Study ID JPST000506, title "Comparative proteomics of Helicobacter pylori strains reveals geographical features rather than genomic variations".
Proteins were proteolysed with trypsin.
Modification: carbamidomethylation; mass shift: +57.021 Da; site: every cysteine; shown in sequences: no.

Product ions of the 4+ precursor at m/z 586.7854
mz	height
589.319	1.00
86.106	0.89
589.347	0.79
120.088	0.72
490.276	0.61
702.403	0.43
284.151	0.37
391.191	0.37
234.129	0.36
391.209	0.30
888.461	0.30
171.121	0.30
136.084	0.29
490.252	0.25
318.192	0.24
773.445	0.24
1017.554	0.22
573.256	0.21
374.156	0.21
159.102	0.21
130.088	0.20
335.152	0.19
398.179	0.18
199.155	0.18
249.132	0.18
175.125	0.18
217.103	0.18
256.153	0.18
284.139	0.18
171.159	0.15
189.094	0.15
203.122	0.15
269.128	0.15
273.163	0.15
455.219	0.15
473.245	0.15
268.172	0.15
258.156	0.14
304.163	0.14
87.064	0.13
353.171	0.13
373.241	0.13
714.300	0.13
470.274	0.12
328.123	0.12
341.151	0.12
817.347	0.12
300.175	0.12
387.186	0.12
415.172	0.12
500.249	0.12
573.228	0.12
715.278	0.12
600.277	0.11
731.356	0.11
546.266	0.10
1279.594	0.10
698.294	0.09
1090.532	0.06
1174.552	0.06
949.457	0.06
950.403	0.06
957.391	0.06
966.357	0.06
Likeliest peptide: VAFMPWNGYNFEDAIVVSER
Confidence in the match: very likely
PTMs: none; Formula: C108H154N26O31S; Monoisotopic mass: 2343.0994 Da; Mass error: +5.6 ppm; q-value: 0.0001; Protein match: Bifunctional DNA-directed RNA polymerase subunit beta-beta' (rpoBC, Q9ZK23); Protein positions: 812-831; Organism: Helicobacter pylori
Interpreted peaks: 300.18 b3-H2O, 304.16 y2, 374.16 y3-NH3, 391.19 y3, 490.25 y4, 500.25 y9-H2O^2, 546.27 b5, 589.32 y5, 702.40 y6, 773.45 y7, 888.46 y8